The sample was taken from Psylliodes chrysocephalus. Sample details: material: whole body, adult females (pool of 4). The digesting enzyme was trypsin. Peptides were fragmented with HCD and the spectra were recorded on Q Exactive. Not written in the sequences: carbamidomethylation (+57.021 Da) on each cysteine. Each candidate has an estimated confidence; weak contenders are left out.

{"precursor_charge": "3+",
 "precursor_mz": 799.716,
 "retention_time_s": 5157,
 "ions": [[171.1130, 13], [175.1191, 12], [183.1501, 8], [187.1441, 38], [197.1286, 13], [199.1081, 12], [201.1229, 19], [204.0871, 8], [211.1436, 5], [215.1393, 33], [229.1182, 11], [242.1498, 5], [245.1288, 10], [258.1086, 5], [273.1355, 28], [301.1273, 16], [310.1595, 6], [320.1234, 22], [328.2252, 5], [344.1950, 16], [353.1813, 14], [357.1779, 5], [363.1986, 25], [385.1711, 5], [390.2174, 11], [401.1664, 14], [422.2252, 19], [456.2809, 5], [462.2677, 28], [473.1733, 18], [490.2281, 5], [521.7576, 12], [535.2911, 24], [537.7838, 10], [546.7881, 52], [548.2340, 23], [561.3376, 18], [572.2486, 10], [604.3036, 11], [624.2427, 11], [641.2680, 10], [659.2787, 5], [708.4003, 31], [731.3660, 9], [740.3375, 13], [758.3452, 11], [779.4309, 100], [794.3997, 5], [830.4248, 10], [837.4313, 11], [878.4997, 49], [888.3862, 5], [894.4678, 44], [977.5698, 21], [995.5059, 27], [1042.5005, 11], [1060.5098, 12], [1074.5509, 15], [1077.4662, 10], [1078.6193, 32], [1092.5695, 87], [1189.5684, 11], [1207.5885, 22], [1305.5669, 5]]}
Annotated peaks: internal PT-CO (171.1130) | y1 (175.1191) | internal PT (199.1081) | internal DL-CO (201.1229) | internal DL (229.1182) | a2 (273.1355) | b2 (301.1273) | internal FGD (320.1234) | y3 (363.1986) | internal PTGE (385.1711) | internal GDLD (401.1664) | y4 (462.2677) | b4 (473.1733) | y10-H2O 2+ (537.7838) | y10 2+ (546.7881) | y5 (561.3376) | b5 (572.2486) | y11 2+ (604.3036) | b6-H2O (641.2680) | b6 (659.2787) | y6 (708.4003) | b7-H2O (740.3375) | b7 (758.3452) | y7 (837.4313) | b8-NH3 (888.3862) | y8 (894.4678) | y9 (995.5059) | y10-H2O (1074.5509) | b10 (1077.4662) | y10 (1092.5695) | y11-H2O (1189.5684) | y11 (1207.5885) | b12 (1305.5669)
Putative peptide: NWGDVSVFGDLDPTGEFVVSTR (almost certain)
Modified residues: none | Calculated monoisotopic mass: 2396.1285 Da | Explained intensity: 54% | Backbone bonds with an ion: 16 of 21 | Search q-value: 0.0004 | Taxon: Psylliodes chrysocephalus | Precursor neutral mass: 2396.126 Da | Order taken from the database: N1-W2, G3-D4, F8-D10, S20-T21
Probably mixed in: TILQDSTATEFLTVVPFLSTSK/3 at m/z 800.10, with b2 (215.1393) | b3 (328.2252) | y4 (422.2252) | b4 (456.2809) | y7 (779.4309) | b8 (830.4248) | y8 (878.4997) | y9 (977.5698) | b10 (1060.5098) | y10 (1078.6193)